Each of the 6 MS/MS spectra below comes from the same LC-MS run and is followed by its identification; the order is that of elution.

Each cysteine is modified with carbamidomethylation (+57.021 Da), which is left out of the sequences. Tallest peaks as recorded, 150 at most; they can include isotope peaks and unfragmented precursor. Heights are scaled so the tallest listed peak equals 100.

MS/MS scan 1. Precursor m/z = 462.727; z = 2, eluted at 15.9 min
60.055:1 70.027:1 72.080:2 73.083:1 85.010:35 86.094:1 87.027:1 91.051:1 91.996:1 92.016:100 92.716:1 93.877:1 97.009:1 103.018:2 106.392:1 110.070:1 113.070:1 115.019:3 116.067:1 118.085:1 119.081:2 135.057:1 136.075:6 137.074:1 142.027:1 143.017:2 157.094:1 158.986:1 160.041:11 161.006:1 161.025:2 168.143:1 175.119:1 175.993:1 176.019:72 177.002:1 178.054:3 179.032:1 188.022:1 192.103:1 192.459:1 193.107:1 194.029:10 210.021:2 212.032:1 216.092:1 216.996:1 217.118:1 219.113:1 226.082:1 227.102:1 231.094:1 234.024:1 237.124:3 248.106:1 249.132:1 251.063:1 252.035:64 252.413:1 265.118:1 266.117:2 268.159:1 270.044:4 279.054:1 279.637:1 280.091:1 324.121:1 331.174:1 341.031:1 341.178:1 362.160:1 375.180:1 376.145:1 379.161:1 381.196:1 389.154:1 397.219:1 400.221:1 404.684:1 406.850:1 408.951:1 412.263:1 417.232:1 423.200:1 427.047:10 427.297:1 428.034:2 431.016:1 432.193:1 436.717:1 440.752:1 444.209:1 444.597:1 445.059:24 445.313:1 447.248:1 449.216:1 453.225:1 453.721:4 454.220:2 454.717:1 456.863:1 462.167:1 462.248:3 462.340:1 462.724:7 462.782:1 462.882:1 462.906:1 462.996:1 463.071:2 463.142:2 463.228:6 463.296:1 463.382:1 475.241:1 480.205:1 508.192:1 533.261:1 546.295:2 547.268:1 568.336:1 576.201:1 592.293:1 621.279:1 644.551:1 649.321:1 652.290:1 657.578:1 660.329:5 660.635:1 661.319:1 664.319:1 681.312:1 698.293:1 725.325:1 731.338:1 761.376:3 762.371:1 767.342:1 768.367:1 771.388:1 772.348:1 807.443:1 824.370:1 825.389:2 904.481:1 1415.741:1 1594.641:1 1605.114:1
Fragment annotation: 175.119 [y1], 546.295 [y4], 660.329 [y5], 761.376 [y6], 381.196 [y6²⁺], 265.118 [b2], 379.161 [b3], 621.279 [b5], 400.221 [y3-NH3], 237.124 [a2], 453.721 [prec-H2O²⁺], 462.724 [prec²⁺], 86.094 [immonium L/I], 136.075 [immonium Y], 454.220 [prec-H2O²⁺+i], 454.717 [prec-H2O²⁺+2i]
Interpretation: YTNELER
Match probability: 90%
Runners-up: none close
Calculated mass: 923.4349 Da; Share of listed intensity explained: 8%; Protein: Transcription factor VIP1 (L484_017885, W9S077); Observed mass: 923.439 Da; Residues the ladder does not order: E4-L5

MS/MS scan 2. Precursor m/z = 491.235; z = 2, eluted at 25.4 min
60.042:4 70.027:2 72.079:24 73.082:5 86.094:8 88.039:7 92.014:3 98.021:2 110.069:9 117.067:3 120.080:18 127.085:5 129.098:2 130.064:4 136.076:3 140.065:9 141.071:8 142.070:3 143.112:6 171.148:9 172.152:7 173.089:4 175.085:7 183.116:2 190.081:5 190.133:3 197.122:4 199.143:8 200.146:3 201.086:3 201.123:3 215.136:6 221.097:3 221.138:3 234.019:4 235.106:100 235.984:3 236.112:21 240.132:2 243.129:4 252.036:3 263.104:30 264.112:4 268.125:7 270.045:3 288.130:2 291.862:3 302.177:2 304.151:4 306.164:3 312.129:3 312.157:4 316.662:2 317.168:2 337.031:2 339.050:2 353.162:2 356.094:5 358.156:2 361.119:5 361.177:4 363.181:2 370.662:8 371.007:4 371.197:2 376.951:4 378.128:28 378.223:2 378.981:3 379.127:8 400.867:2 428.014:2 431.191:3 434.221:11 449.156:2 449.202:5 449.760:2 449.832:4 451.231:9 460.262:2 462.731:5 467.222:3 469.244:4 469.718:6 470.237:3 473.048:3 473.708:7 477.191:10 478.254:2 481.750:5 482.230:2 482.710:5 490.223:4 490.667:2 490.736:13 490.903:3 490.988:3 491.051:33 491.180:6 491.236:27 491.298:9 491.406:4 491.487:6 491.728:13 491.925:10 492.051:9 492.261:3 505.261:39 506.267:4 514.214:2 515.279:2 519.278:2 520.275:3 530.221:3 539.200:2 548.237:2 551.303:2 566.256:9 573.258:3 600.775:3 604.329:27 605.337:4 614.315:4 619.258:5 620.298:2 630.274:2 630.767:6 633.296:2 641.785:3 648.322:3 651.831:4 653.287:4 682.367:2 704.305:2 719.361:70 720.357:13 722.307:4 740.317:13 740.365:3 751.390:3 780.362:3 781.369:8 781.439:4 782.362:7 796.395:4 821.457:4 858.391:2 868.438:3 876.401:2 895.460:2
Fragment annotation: 363.181 [y3], 434.221 [y4], 505.261 [y5], 604.329 [y6], 719.361 [y7], 263.104 [b2], 378.128 [b3], 477.191 [b4], 548.237 [b5], 619.258 [b6], 530.221 [b5-H2O], 88.039 [a1], 235.106 [a2], 449.202 [a4], 482.230 [prec-H2O²⁺], 482.710 [prec-NH3²⁺], 72.079 [immonium V], 120.080 [immonium F], 73.082 [immonium V+i], 236.112 [a2+i], 379.127 [b3+i], 506.267 [y5+i], 605.337 [y6+i], 720.357 [y7+i]
Interpretation: DFDVAASEK
Match probability: 90%
Runners-up: none close
Calculated mass: 980.4451 Da; Share of listed intensity explained: 43%; Protein: Protein disulfide-isomerase (L484_013361, W9R743); Observed mass: 980.455 Da; Residues the ladder does not order: D1-F2, S7-K9

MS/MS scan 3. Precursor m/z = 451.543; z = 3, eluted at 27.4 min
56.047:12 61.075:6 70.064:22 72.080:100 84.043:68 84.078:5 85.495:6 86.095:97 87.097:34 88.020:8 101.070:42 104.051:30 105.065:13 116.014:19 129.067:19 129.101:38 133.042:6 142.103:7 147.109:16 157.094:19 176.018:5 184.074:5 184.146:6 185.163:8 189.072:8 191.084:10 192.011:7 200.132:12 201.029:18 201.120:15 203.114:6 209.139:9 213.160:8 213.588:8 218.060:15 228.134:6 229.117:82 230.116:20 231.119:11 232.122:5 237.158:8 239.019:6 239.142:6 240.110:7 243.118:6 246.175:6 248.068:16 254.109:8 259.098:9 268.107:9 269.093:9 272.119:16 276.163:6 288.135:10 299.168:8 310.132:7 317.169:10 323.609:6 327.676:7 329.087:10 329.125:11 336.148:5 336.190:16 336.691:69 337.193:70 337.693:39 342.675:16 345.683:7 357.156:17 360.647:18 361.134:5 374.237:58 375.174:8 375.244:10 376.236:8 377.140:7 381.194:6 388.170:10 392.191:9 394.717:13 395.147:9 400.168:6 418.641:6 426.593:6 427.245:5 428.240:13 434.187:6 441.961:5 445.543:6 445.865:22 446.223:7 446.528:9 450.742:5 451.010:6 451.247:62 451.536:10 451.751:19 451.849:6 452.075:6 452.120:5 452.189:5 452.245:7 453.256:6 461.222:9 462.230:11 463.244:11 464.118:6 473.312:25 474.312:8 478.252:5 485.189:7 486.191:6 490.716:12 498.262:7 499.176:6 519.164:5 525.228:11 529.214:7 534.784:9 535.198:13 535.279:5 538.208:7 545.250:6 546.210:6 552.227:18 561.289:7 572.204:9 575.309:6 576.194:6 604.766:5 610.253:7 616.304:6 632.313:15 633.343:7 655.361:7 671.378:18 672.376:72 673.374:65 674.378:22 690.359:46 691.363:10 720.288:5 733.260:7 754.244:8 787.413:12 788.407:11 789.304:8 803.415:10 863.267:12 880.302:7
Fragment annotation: 374.237 [y4], 473.312 [y5], 237.158 [y5²⁺], 633.343 [y6], 317.169 [y6²⁺], 690.359 [y7], 345.683 [y7²⁺], 157.094 [b2], 288.135 [b3], 375.174 [b4], 535.198 [b5], 720.288 [b7], 880.302 [b8], 616.304 [y6-NH3], 357.156 [b4-H2O], 863.267 [b8-NH3], 129.101 [a2], 445.543 [prec-H2O³⁺], 445.865 [prec-NH3³⁺], 228.134 [int(VGA)], 72.080 [immonium V], 84.043 [immonium Q-NH3], 101.070 [immonium Q], 104.051 [immonium M], 133.042 [immonium C(cam)], 375.244 [y4+i], 474.312 [y5+i], 691.363 [y7+i]
Interpretation: VGMSCQGCVGAVK
Match probability: 99%
Runners-up: none close
Calculated mass: 1351.6047 Da; Share of listed intensity explained: 27%; Protein: Copper transport protein ATOX1 (L484_018316, W9QGD7); Observed mass: 1351.607 Da; Residues the ladder does not order: V1-G2, G10-K13

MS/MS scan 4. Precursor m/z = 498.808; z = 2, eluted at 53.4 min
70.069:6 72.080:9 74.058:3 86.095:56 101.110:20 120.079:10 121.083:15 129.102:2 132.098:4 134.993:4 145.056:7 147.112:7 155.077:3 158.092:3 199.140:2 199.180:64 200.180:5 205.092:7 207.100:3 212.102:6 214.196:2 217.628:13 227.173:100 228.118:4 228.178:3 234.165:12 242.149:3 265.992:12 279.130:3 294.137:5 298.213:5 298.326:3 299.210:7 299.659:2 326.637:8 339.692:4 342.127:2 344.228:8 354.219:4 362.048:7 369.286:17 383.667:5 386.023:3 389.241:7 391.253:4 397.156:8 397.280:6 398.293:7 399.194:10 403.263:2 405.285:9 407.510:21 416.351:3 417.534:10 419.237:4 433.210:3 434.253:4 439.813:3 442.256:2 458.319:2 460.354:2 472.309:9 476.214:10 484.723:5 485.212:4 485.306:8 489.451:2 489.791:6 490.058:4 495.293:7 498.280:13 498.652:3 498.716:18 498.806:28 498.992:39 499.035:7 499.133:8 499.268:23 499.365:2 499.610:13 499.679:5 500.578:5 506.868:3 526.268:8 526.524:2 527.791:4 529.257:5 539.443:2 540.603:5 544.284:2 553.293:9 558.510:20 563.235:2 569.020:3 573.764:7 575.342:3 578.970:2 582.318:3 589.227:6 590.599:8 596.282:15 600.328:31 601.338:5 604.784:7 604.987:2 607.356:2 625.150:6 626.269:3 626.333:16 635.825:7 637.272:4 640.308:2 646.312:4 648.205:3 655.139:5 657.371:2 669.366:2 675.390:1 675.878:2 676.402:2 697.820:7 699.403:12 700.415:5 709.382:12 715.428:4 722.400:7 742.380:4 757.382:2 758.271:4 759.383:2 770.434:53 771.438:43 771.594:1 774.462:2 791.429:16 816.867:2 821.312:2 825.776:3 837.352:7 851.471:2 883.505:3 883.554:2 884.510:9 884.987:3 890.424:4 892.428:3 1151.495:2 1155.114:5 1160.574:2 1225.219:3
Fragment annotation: 147.112 [y1], 389.241 [y3], 600.328 [y5], 699.403 [y6], 770.434 [y7], 883.505 [y8], 442.256 [y8²⁺], 227.173 [b2], 298.213 [b3], 397.280 [b4], 129.102 [y1-H2O], 582.318 [y5-H2O], 199.180 [a2], 369.286 [a4], 489.791 [prec-H2O²⁺], 498.806 [prec²⁺], 72.080 [immonium V], 86.095 [immonium L/I], 228.178 [b2+i], 771.438 [y7+i]
Interpretation: LLAVPNIEK
Match probability: 90%
Runners-up: none close
Calculated mass: 995.6015 Da; Share of listed intensity explained: 37%; Protein: K Homology domain-containing protein (L484_011867, W9S1W8); Observed mass: 995.601 Da; Residues the ladder does not order: P5-N6, I7-E8

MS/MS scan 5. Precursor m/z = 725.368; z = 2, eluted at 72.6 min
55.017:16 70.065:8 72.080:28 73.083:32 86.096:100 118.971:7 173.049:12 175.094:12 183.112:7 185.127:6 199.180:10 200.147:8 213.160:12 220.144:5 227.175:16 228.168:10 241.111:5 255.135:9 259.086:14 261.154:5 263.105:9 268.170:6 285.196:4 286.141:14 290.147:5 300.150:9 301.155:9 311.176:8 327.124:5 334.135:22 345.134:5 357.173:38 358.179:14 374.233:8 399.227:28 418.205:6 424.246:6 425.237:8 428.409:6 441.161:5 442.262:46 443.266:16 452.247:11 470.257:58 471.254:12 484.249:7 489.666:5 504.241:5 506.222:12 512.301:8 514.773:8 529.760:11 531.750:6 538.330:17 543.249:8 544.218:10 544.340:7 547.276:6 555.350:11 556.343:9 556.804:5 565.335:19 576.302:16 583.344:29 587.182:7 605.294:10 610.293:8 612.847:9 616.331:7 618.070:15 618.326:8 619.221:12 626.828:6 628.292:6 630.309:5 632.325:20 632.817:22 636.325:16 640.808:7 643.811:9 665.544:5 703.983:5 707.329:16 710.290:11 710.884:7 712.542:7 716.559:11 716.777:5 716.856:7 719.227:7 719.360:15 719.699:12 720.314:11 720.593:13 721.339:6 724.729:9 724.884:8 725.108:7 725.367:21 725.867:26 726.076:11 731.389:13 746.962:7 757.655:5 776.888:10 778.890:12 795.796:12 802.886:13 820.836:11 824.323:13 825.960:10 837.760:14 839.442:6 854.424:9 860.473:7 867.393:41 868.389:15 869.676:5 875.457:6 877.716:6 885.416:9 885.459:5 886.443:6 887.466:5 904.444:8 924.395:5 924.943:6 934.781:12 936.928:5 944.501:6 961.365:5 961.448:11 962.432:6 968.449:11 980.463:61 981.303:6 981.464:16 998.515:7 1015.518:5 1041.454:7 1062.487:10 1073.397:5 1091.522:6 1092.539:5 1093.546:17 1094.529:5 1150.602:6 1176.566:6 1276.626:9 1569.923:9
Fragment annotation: 290.147 [y2], 504.241 [y4], 605.294 [y5], 720.314 [y6], 867.393 [y7], 980.463 [y8], 1093.546 [y9], 547.276 [y9²⁺], 632.325 [y11²⁺], 300.150 [b3], 357.173 [b4], 470.257 [b5], 583.344 [b6], 452.247 [b5-H2O], 565.335 [b6-H2O], 442.262 [a5], 555.350 [a6], 716.856 [prec-NH3²⁺], 72.080 [immonium V], 86.096 [immonium L/I], 358.179 [b4+i], 443.266 [a5+i], 868.389 [y7+i], 981.464 [y8+i]
Interpretation: ADLGIIFDTDVDR
Match probability: 99%
Runners-up: none close
Calculated mass: 1448.7147 Da; Share of listed intensity explained: 34%; Protein: phosphoglucomutase (alpha-D-glucose-1,6-bisphosphate-dependent) (L484_001565, W9SPR1); Observed mass: 1448.721 Da; Residues the ladder does not order: A1-D2, D10-V11, D12-R13

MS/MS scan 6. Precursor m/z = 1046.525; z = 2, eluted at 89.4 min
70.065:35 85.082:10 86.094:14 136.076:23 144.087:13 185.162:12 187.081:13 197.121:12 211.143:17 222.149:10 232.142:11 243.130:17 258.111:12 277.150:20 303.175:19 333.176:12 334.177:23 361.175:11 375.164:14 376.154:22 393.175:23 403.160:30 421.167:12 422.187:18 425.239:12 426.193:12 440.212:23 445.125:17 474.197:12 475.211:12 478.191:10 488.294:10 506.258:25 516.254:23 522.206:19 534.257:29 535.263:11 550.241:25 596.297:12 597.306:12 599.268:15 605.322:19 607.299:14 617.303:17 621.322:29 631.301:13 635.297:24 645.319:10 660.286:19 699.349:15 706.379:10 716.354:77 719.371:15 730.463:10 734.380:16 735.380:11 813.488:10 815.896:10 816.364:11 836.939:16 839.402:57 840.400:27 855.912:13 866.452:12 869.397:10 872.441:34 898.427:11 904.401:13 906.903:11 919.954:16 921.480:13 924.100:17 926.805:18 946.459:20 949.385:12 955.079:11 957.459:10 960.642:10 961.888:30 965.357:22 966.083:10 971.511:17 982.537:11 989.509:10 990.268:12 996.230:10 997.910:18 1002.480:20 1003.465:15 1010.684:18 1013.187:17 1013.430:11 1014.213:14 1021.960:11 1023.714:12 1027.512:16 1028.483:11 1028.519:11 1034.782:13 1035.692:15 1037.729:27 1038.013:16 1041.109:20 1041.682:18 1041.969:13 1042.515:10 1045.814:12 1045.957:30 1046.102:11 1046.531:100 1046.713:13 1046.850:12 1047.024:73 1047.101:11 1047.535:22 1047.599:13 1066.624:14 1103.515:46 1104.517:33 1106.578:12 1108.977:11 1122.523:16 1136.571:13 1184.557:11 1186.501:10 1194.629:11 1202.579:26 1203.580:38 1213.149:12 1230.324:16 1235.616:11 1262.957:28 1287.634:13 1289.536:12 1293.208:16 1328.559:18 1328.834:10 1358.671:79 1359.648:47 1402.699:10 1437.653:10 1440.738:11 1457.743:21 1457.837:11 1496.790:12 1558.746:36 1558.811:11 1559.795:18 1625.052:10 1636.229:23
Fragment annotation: 232.142 [y2], 839.402 [y7], 1002.480 [y8], 1103.515 [y9], 1202.579 [y10], 1358.671 [y12], 1457.743 [y13], 1558.811 [y14], 258.111 [b3], 421.167 [b4], 534.257 [b5], 635.297 [b6], 734.380 [b7], 1184.557 [y10-H2O], 1440.738 [y13-NH3], 403.160 [b4-H2O], 516.254 [b5-H2O], 617.303 [b6-H2O], 716.354 [b7-H2O], 872.441 [b9-H2O], 971.511 [b10-H2O], 1235.616 [b12-H2O], 393.175 [a4], 506.258 [a5], 706.379 [a7], 1038.013 [prec-NH3²⁺], 334.177 [int(GYL)], 70.065 [immonium P], 86.094 [immonium L/I], 136.076 [immonium Y], 535.263 [b5+i], 735.380 [b7+i], 840.400 [y7+i], 1104.517 [y9+i], 1203.580 [y10+i]
Interpretation: EAGYLTVGVVTYPFSFEGR
Match probability: 99%
Runners-up: none close
Calculated mass: 2091.0313 Da; Share of listed intensity explained: 32%; Protein: Cell division protein FtsZ-1-like protein (L484_014029, W9RBJ2); Observed mass: 2091.035 Da; Residues the ladder does not order: E1-G3, G8-V9, P13-E17, G18-R19

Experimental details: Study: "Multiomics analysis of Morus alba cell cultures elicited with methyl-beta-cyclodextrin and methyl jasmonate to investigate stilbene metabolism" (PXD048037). The specimen is from Morus alba. Sample details: material: suspension culture cells; extract: total protein, phenol extraction, tryptic digest. Digestion was done with trypsin. Mass spectrometer 6550 iFunnel Q-TOF LC/MS, fragmentation CID.